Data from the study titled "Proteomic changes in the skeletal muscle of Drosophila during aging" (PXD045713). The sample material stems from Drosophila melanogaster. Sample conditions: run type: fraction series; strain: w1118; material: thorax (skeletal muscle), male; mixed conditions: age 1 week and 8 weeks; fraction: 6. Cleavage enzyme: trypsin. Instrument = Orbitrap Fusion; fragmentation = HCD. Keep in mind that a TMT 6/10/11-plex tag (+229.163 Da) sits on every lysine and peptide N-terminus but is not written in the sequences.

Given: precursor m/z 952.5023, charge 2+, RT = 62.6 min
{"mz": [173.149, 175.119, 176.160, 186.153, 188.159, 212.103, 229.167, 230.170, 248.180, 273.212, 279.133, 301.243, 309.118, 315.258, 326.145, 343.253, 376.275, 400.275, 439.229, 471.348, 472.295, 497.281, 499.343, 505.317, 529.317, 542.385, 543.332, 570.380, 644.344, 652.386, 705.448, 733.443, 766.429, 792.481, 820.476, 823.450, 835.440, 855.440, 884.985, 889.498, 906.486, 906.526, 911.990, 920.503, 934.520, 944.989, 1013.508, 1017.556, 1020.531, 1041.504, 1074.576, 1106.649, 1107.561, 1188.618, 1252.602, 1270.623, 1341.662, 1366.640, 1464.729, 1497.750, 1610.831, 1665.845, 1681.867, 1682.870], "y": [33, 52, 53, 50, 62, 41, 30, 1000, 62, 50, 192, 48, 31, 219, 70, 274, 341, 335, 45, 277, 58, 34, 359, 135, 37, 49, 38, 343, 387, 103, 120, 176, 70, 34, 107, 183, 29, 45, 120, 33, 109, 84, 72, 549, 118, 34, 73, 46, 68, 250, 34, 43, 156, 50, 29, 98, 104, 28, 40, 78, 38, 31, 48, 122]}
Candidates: {"LGVAYSNM[Oxidation]GNFEK": "confident"}
Modifications: oxidation on M8 | Calculated monoisotopic mass: 1902.9915 Da | Precursor error: -0.8 ppm | Backbone bonds with an ion: 12 of 12 | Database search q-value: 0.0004 | Protein match: LD24721p (Sgt, Q9VJD4) | Position in protein: 190-202 | Taxon: Drosophila melanogaster | Measured neutral mass: 1902.990 Da | Residues the ladder does not order: none
Annotation:
m/z 230.170: intact tag
m/z 315.258: a1
m/z 343.253: b1
m/z 376.275: y1
m/z 400.275: b2
m/z 471.348: a3
m/z 499.343: b3
m/z 505.317: y2
m/z 542.385: a4
m/z 570.380: b4
m/z 652.386: y3
m/z 705.448: a5
m/z 733.443: b5
m/z 766.429: y4
m/z 792.481: a6
m/z 820.476: b6
m/z 823.450: y5
m/z 906.486: y6-CH4SO
m/z 906.526: a7
m/z 920.503: p-CH4SO++
m/z 934.520: b7
m/z 1017.556: b8-CH4SO
m/z 1020.531: y7-CH4SO
m/z 1074.576: b9-CH4SO
m/z 1107.561: y8-CH4SO
m/z 1188.618: b10-CH4SO
m/z 1270.623: y9-CH4SO
m/z 1341.662: y10-CH4SO
m/z 1464.729: b12-CH4SO
m/z 1497.750: y12-CH4SO